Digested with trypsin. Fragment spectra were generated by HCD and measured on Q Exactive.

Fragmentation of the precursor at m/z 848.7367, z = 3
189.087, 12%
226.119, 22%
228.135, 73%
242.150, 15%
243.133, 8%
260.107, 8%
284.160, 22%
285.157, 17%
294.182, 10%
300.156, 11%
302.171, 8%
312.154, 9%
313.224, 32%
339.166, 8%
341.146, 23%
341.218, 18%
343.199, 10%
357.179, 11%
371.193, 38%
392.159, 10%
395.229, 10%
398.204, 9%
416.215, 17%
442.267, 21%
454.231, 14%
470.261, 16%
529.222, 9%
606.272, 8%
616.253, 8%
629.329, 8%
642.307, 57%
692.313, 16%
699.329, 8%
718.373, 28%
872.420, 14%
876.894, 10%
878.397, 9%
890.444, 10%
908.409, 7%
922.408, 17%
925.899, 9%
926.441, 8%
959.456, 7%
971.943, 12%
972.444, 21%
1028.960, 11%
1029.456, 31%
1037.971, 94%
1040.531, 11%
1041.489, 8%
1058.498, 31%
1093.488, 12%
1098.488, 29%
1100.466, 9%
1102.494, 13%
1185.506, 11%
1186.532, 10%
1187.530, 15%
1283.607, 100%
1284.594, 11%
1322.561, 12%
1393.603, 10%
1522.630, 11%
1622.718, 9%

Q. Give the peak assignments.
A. b3 at 228.14, int AGL at 242.15, int GLE at 300.16, a4 at 313.22, int PQD at 341.15, b4 at 341.22, int QDL at 357.18, int AGLE at 371.19, y3 at 392.16, a5 at 442.27, int PQDL at 454.23, b5 at 470.26, y4 at 529.22, y5 at 616.25, y18-H2O++ at 1028.96, y18-NH3++ at 1029.46, y18++ at 1037.97, y19-H2O++ at 1093.49, y19++ at 1102.49, y10 at 1185.51, y21++ at 1187.53, y11 at 1322.56, y12 at 1393.60, y13 at 1522.63

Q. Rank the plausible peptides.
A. VAGLEPQDLVEAHGTFYTSHC(+57.02)VN
Probability: 99%